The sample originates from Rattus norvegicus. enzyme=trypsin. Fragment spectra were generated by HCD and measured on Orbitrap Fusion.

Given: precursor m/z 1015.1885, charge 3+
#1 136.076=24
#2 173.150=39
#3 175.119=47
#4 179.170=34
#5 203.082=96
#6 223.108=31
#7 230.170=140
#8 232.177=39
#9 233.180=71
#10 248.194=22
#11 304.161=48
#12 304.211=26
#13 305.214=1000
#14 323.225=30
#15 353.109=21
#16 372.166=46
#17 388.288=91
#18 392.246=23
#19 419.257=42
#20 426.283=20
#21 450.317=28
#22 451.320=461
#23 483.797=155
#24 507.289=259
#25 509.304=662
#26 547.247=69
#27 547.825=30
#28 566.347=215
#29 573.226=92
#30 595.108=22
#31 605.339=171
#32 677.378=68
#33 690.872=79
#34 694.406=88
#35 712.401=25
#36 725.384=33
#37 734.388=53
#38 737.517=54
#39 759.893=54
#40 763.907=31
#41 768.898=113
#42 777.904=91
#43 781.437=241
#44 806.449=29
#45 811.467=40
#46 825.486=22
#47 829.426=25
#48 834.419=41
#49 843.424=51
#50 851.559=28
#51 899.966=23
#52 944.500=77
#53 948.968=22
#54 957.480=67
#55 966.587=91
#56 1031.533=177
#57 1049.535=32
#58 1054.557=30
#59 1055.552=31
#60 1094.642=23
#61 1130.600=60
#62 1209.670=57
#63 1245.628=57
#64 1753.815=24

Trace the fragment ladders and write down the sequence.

The precursor sits at m/z 1015.1885 with charge 3+, so the neutral mass is 3042.544 Da.

y series, C-terminal residue first, counted from water plus a proton (19.018):
y1 451.320: +432.302 = K(+304.21)
y2 566.347: +115.027 = D
y3 694.406: +128.059 = Q
y4 781.437: +87.031 = S
y5 944.500: +163.063 = Y
y6 1031.533: +87.033 = S
y7 1130.600: +99.067 = V
y8 1245.628: +115.028 = D
From the last y ion to the whole peptide (MH+): 1797.92 = a stretch that the mass alone does not identify

b fragments, read from the N-terminus, starting with one proton (1.007):
b1 737.517: +736.510 = K(+304.21) with the terminal +304.21
b2 851.559: +114.042 = N
b3 966.587: +115.028 = D
b4 1094.642: +128.055 = Q
b5 1209.670: +115.028 = D

Across the two ladders, b 1209.670 to the complement of y 1245.628: 589.26 = a stretch that the mass alone does not identify

Together the steps give (+304.21)-K(+304.21)NDQD[589.26]DVSYSQDK(+304.21), with each open stretch written as its mass.

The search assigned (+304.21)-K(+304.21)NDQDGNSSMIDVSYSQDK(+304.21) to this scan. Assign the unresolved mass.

589.26 Da is GNSSMI, whose residues add up to 589.253.
Total: 3042.539 Da calculated, 3042.544 Da from the precursor.

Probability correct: 99%
Fragment ions:
- y1 +K(+304.21), 451.320
- y2 +D, 566.347
- y3 +Q, 694.406
- y4 +S, 781.437
- y5 +Y, 944.500
- y6 +S, 1031.533
- y7 +V, 1130.600
- y8 +D, 1245.628
- b1 +(+304.21)-K(+304.21), 737.517
- b2 +N, 851.559
- b2(2+), 426.283
- b3 +D, 966.587
- b3(2+), 483.797
- b4 +Q, 1094.642
- b4(2+), 547.825
- b5 +D, 1209.670
- b5(2+), 605.339
- b7(2+) +GN, 690.872
- b8(2+) +S, 734.388
- b9(2+) +S, 777.904
- b10(2+) +M, 843.424
- b11(2+) +I, 899.966
- b12(2+) +D, 957.480
- y3-NH3, 677.378
- b8-H2O(2+), 725.384
- b9-H2O(2+), 768.898
- b10-H2O(2+), 834.419
- b12-NH3(2+), 948.968
- imm Y, 136.076
- whole tag, 305.214